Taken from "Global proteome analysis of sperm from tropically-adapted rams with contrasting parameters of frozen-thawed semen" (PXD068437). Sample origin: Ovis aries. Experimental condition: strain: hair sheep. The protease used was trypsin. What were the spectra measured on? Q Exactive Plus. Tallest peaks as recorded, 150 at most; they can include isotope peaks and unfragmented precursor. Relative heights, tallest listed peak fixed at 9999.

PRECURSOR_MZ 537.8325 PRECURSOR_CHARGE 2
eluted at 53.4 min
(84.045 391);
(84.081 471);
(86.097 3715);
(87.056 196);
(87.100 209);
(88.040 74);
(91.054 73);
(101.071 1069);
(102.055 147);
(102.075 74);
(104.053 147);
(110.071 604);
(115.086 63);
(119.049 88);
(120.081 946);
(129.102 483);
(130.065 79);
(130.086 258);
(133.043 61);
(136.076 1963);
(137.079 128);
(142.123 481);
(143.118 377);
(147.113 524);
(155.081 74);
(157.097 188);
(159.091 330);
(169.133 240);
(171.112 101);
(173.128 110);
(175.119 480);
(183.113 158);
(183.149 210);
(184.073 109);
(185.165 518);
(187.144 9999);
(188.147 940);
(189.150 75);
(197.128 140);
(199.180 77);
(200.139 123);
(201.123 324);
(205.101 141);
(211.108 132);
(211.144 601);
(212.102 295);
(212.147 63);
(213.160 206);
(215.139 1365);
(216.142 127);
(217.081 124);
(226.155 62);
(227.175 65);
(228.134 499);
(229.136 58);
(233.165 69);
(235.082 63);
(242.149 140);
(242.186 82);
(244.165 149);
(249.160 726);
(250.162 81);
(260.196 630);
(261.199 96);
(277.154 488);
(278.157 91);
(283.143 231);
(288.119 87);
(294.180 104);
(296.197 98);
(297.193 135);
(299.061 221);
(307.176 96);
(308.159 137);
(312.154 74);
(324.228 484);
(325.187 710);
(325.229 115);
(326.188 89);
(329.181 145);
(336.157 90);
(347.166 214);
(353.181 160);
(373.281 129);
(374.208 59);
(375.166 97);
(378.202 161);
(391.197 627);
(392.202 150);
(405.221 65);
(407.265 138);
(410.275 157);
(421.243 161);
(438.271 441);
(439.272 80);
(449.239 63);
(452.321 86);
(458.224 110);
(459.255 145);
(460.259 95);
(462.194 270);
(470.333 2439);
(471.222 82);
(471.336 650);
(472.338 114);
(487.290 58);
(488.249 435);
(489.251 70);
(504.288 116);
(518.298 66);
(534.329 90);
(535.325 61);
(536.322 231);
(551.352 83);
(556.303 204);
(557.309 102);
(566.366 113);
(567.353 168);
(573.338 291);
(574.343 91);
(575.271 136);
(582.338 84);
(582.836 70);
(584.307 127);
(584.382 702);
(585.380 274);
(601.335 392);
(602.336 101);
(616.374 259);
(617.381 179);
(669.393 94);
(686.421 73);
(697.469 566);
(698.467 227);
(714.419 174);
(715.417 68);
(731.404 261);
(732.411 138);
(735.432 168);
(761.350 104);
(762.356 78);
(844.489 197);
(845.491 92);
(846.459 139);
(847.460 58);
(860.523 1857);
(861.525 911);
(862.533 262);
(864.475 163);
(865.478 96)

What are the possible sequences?
TIYLNPLLK (high, 99%)

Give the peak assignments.
y1 147.113
y2 260.196
y3 373.281
y4 470.333
y5 584.382
y7 860.523
b2 215.139
b3 378.202
y1-H2O 129.102
y1-NH3 130.086
y2-H2O 242.186
y4-H2O 452.321
y5-NH3 567.353
b2-H2O 197.128
a2 187.144
internal-PL-CO 183.149
internal-LL-CO 199.180
internal-LN-CO 200.139
internal-PL 211.144
internal-NP 212.102
internal-LL 227.175
internal-LN 228.134
internal-IY-CO 249.160
internal-IY 277.154
internal-PLL 324.228
internal-LNP 325.187
internal-YLN 391.197
internal-LNPL 438.271
internal-YLNP 488.249
immonium K-NH3 84.081
immonium L/I 86.097
immonium N 87.056
immonium Y 136.076
immonium L/I M+1 87.100
immonium Y M+1 137.079
a2 M+1 188.147
a2 M+2 189.150
internal-PL M+1 212.147
b2 M+1 216.142
internal-LN M+1 229.136
internal-IY-CO M+1 250.162
y2 M+1 261.199
internal-IY M+1 278.157
internal-PLL M+1 325.229
internal-LNP M+1 326.188
internal-YLN M+1 392.202
internal-LNPL M+1 439.272
y4 M+1 471.336
y4 M+2 472.338
internal-YLNP M+1 489.251
y5 M+1 585.380
y7 M+1 861.525
y7 M+2 862.533

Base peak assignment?
The signal at m/z 187.144 corresponds to a2, namely the first 2 residues (TI), charge 1+, minus CO.

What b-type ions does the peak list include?
b2 and b3.

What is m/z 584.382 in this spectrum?
m/z: 584.382 | Ion: y5 | Description: the last 5 residues (NPLLK), charge 1+

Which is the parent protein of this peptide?
Cathepsin F (JEQ12_011287, A0A6P3EQP1), residues 222 to 230; the same sequence is also encoded elsewhere (other genes: 1).